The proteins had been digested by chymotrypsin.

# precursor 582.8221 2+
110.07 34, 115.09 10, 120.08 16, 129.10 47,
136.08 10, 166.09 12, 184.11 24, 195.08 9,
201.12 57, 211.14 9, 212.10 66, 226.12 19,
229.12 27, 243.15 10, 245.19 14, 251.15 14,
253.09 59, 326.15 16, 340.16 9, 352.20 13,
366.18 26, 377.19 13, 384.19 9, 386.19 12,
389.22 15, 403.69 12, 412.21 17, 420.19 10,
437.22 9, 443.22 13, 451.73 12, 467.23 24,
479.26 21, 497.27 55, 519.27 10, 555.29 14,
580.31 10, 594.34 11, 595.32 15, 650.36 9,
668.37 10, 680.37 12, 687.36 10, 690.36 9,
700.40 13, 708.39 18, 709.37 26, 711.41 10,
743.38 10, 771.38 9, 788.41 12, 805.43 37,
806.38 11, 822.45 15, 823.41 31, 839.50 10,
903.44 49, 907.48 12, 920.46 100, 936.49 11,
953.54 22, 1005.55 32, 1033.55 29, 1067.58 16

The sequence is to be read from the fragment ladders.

For precursor m/z 582.8221 and charge 2+: neutral mass 1163.630 Da.

Reading the y ions from the C-terminus, with water plus a proton (19.018) as the start:
y2 245.19: +226.17 = maybe L/I + L/I
y4 497.27: +252.08 = a mass that would fit D + H
y6 711.41: +214.14 = a mass that would fit L/I + T
y7 839.50: +128.09 = K
y8 953.54: +114.04 = N
y9 1067.58: +114.04 = N
Delta mass, final y ion to intact peptide (MH+): 97.06 = P

From the N-terminus, the b series, with one proton (1.007) as its origin:
b2 212.10: +211.09 = a mass that would fit N + P
b3 326.15: +114.05 = N
b5 555.29: +229.14 = a mass that would fit K + T
b6 668.37: +113.08 = L/I
b7 805.43: +137.06 = H
b8 920.46: +115.03 = D
b9 1033.55: +113.09 = L/I
From the end of the b ladder to the whole peptide (MH+, less water): 113.08 = L/I

Between the cleavages of b 555.29 and y 711.41, by the precursor mass: 101.06 = T

Result: PNNKTIHDLL, 1163.630 Da (calculated). Telling L from I takes more than these masses.

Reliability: 99%
Fragment ions: y2 = 245.19, y4 = 497.27, y6 = 711.41, y7 = 839.50, y8 = 953.54, y9 = 1067.58, b2 = 212.10, b3 = 326.15, b5 = 555.29, b6 = 668.37, b7 = 805.43, b8 = 920.46, b9 = 1033.55, y4-H2O = 479.26, b2-NH3 = 195.08, b4-NH3 = 437.22, b6-H2O = 650.36, b7-NH3 = 788.41, b8-NH3 = 903.44, b8-H2O 2+ = 451.73, a2 = 184.11, a9 = 1005.55, DL-CO internal = 201.12, DL internal = 229.12, NK internal = 243.15, IH internal = 251.15, HD internal = 253.09, TIH internal = 352.20, IHD internal = 366.18, TIHD internal = 467.23, H immonium = 110.07